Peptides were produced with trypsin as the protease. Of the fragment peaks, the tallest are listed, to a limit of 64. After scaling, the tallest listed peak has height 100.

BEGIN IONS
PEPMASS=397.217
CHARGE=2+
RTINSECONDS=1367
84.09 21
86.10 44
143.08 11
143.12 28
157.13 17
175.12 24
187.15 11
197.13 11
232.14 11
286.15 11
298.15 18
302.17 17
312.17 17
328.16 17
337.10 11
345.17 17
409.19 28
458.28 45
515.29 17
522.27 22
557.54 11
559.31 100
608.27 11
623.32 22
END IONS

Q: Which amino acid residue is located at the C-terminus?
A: Arginine, symbol R.

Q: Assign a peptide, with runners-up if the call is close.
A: GITLSM[+15.9949]R - 99%

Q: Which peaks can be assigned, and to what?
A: 143.12 (a2); 409.19 (y3); 175.12 (y1); 522.27 (y4); 623.32 (y5)